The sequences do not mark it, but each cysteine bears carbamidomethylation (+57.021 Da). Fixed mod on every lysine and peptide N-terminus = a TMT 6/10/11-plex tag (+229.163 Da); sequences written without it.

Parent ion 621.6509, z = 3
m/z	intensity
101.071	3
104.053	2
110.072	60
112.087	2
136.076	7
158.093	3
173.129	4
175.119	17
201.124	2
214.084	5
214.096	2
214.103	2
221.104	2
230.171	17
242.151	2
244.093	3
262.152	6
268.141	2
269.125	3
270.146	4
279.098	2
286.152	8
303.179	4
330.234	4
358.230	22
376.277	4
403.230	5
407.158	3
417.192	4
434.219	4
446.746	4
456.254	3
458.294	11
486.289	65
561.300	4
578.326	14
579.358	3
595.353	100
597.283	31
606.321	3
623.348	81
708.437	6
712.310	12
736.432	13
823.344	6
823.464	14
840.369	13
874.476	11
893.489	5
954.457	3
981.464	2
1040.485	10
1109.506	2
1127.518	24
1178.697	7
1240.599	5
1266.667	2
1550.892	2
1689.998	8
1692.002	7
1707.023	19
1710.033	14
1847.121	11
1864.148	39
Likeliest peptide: QQHLSSLQDYMQR
Match confidence: confident
Close rivals: none
Chemical formula: C76[13C]4H128N23[15N]O25S; Monoisotopic mass: 1861.9308 Da; Error: +0.1 ppm; Share of listed intensity explained: 76%; Protein match: Periplakin (PPL, O60437); Neutral mass: 1861.931 Da; Residues the ladder does not order: S6-L7
Peak assignments:
101.071 immonium Q
104.053 immonium M
110.072 immonium H
112.087 immonium R-NH3
136.076 immonium Y
158.093 y1-NH3
173.129 internal LS-CO
175.119 y1
201.124 internal LS
230.171 whole tag
242.151 internal LQ
244.093 internal QD
279.098 internal DY
286.152 y2-NH3
303.179 y2
330.234 a1
358.230 b1
403.230 b5-H2O++
407.158 internal QDY
417.192 y3-NH3
434.219 y3
446.746 b6-H2O++
458.294 a2
486.289 b2
595.353 a3
597.283 y4
606.321 b3-NH3
623.348 b3
708.437 a4
712.310 y5
736.432 b4
823.344 y6-NH3
823.464 b5
840.369 y6
1040.485 y8
1109.506 y9-H2O
1127.518 y9
1240.599 y10
1266.667 b9

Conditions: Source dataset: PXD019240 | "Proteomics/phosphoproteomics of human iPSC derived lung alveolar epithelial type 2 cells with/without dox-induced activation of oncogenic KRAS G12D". Species of origin: Homo sapiens. The sample: strain: iPSC line with NKX2-1 GFP and SFTPC tdTomato reporters; material: iPSC-derived alveolar epithelial type 2 cells; genotype: doxycycline-inducible KRAS G12D in AAVS1; extract: whole proteome; tmt mix: doxycycline vs vehicle. Digestion: trypsin. Instrument: Q Exactive HF-X. These are deconvoluted peaks, so an ion of higher charge, the precursor included, can appear at its 1+ m/z.